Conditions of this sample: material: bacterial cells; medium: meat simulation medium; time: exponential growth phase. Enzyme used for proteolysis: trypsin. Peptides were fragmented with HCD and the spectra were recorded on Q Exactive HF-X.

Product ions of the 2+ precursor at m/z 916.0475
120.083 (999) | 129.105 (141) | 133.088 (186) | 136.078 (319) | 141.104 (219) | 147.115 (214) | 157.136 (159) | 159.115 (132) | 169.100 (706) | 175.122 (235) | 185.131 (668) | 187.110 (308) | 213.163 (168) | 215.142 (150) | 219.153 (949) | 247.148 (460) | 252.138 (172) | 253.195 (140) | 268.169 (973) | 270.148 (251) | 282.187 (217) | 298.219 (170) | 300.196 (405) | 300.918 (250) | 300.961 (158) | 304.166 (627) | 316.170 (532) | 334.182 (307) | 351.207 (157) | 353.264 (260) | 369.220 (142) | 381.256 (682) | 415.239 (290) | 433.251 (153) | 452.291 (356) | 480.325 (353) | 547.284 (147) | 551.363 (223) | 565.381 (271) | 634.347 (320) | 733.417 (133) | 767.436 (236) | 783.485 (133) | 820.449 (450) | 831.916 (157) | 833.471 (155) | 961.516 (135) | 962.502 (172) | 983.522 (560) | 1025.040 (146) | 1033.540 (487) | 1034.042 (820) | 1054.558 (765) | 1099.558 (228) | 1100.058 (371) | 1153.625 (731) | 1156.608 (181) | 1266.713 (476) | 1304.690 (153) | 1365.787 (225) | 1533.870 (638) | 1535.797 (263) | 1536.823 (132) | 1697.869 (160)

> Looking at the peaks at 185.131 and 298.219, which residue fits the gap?
With a residue mass of 113.084, leucine or isoleucine (L/I) matches the gap of 113.088.

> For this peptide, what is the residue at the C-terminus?
Lysine, written K.

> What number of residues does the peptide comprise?
Peptide length = 18 residues.

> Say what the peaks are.
147.115	y1
634.347	y6
733.417	y7
820.449	y8
983.522	y9
1054.558	y10
1153.625	y11
1266.713	y12
1365.787	y13
1533.870	y15
767.436	y15²⁺
185.131	b2
298.219	b3
565.381	b6
129.105	y1-H2O
157.136	a2
268.169	internal-PAV
282.187	internal-AIP
334.182	internal-VAY
381.256	internal-IPAV
480.325	internal-PAVIV
551.363	internal-PAVIVA
136.078	immonium Y

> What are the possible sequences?
1. IAIPAVIVAYSVGTDTIK 0.99

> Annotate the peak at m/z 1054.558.
m/z 1054.558, ion y10, the last 10 residues (AYSVGTDTIK), charge 1+.